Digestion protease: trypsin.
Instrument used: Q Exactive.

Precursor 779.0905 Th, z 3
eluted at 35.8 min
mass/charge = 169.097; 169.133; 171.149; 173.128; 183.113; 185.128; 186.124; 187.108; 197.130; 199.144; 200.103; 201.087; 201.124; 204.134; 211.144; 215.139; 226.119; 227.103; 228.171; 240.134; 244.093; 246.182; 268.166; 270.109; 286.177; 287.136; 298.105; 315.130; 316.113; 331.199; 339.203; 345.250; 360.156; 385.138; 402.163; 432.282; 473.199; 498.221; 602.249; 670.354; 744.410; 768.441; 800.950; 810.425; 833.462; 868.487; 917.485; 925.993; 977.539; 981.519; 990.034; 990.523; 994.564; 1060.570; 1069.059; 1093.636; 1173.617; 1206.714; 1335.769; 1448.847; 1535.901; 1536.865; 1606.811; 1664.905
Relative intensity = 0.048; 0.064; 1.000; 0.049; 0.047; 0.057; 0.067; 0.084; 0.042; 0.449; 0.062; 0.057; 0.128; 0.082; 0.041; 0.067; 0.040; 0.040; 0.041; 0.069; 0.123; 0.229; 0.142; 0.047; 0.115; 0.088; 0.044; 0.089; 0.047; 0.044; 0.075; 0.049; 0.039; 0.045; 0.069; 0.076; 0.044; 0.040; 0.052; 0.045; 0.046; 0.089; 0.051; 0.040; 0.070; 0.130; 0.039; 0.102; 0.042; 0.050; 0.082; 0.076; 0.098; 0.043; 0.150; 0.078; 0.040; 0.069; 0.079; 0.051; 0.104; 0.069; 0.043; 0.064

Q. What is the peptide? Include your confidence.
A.
* VVSAQDAESLEIVARTYASVVK [firm, 99%]

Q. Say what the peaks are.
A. int. VS-H2O (169.097), a(2) (171.149), y(3)(2+) (173.128), int. SL-H2O (183.113), int. VS (187.108), b(2) (199.144), int. AQ (200.103), int. AE (201.087), int. SL (201.124), y(2)-H2O (228.171), int. QD (244.093), y(2) (246.182), b(3)-H2O (268.166), b(3) (286.177), int. SAQ (287.136), int. DAE-H2O (298.105), int. AQD (315.130), int. DAE (316.113), b(4)-H2O (339.203), y(3) (345.250), int. SAQD (402.163), y(4) (432.282), y(14)(2+) (768.441), y(16)(2+) (868.487), y(17)-NH3(2+) (917.485), y(17)(2+) (925.993), y(9)-NH3 (977.539), y(18)-NH3(2+) (981.519), y(18)(2+) (990.034), y(9) (994.564), y(20)(2+) (1069.059), y(10) (1093.636), y(11) (1206.714), y(12) (1335.769), y(13) (1448.847), y(14) (1535.901), y(15) (1664.905)

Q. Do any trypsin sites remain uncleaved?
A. 1: after R15.

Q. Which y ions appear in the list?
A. y2, y3, y4, y9, y10, y11, y12, y13, y14, y15, y16, y17, y18 and y20.